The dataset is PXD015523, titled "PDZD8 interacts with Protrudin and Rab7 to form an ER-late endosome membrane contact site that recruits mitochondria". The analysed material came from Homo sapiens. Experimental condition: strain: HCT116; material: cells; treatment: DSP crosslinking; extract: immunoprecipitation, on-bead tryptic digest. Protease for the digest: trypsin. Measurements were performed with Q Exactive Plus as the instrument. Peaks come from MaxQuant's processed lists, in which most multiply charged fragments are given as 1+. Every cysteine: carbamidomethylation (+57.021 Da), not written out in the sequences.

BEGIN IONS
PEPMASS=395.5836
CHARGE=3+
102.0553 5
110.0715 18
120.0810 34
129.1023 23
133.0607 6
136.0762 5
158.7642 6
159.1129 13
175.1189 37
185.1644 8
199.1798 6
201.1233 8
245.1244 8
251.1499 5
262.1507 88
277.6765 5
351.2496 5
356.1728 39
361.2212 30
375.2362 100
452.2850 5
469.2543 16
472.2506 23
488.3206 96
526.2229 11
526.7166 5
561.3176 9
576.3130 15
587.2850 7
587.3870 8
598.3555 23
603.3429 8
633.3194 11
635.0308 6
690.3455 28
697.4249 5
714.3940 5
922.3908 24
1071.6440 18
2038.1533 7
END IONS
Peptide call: IKVQEVILSR (prob. 99%)
Modifications: none
Molecular formula: C53H97N15O15
Monoisotopic mass: 1183.7289 Da
Error: +0.1 ppm
Explained intensity: 51%
Cleavages seen: 6 of 9
Source protein: tRNA-splicing endonuclease subunit Sen2 (TSEN2, Q8NCE0)
Protein's organism: Homo sapiens
Observed mass: 1183.729 Da
Fragment annotation:
102.06	Imm-E
175.12	y1
201.12	LS internal
245.12	y2-NH3
262.15	y2
375.24	y3
452.29	b4-NH3
488.32	y4
587.39	y5
598.36	b5
697.42	b6
1071.64	y9